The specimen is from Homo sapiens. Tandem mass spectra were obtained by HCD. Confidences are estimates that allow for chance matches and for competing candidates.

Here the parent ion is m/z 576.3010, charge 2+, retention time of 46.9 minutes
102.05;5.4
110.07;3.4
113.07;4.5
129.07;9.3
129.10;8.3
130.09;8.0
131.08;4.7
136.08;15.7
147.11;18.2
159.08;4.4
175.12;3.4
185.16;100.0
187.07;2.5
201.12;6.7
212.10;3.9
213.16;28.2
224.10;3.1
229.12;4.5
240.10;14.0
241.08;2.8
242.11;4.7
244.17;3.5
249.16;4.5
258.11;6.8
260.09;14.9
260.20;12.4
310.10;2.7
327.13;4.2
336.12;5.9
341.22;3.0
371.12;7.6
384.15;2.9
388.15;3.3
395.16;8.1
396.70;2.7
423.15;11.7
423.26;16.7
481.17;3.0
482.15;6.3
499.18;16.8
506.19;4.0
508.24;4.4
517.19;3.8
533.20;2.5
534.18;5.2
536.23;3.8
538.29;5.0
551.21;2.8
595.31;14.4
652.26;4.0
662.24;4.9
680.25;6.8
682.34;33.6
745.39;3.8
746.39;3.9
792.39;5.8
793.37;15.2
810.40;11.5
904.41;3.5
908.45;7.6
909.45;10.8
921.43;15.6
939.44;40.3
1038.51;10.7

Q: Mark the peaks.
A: 147.11 y1 +K; 260.20 y2 +I; 423.26 y3 +Y; 538.29 y4 +D; 595.31 y5 +G; 682.34 y6 +S; 810.40 y7 +Q; 939.44 y8 +E; 1038.51 y9 +V; 213.16 b2 +LV; 129.10 y1-H2O; 130.09 y1-NH3; 792.39 y7-H2O; 793.37 y7-NH3; 396.70 y7-H2O++; 921.43 y8-H2O; 185.16 a2; 201.12 int. VE-CO; 229.12 int. VE; 240.10 int. EQ-H2O; 258.11 int. EQ; 260.09 int. SGD; 336.12 int. GDY; 388.15 int. QSGD; 423.15 int. SGDY; 102.05 Imm-E; 136.08 Imm-Y

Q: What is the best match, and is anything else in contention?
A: LVEQSGDYIK, 99%

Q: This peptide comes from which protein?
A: Mucin-5B (MUC5B, Q9HC84), residues 165 to 174.

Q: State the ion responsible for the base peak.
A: m/z 185.16 is identified as a2, representing the first 2 residues (LV), charge 1+, minus CO.

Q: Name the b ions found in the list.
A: b2.